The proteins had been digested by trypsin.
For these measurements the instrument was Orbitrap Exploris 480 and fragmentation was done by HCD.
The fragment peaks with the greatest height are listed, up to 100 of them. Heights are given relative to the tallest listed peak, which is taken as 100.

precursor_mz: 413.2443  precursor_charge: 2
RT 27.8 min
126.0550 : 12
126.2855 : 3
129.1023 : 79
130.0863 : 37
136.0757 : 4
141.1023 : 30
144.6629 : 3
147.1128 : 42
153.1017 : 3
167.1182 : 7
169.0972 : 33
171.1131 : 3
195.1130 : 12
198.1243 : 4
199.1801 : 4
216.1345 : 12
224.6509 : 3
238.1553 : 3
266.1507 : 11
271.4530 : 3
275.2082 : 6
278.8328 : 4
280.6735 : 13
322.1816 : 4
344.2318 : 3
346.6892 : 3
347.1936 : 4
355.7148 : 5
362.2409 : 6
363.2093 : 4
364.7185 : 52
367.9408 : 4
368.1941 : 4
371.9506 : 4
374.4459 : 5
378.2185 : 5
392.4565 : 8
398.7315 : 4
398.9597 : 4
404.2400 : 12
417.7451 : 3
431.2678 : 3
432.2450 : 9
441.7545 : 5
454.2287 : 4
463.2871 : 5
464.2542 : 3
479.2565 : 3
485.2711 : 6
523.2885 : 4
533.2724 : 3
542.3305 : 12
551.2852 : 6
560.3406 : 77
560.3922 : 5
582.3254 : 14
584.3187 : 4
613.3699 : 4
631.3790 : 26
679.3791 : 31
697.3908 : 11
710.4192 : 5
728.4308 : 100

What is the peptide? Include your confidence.
#1 PPAPTSKK (0.99)

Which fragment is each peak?
- 129.10: y1-H2O
- 130.09: y1-NH3
- 141.10: PA-CO internal
- 147.11: y1
- 167.12: a2
- 169.10: PA internal
- 195.11: b2
- 198.12: SK-H2O internal
- 216.13: SK internal
- 238.16: a3
- 266.15: b3
- 275.21: y2
- 280.67: y5++
- 344.23: y3-H2O
- 355.71: y7-H2O++
- 362.24: y3
- 364.72: y7++
- 404.24: p-H2O++
- 454.23: PAPTS internal
- 463.29: y4
- 464.25: b5
- 523.29: a6
- 533.27: b6-H2O
- 542.33: y5-H2O
- 551.29: b6
- 560.34: y5
- 582.33: PAPTSK internal
- 613.37: y6-H2O
- 631.38: y6
- 679.38: b7
- 710.42: y7-H2O
- 728.43: y7

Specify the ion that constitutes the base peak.
m/z 728.4308 is identified as y7, representing the last 7 residues (PAPTSKK), charge 1+.

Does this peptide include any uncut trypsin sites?
Uncut after K7; total 1.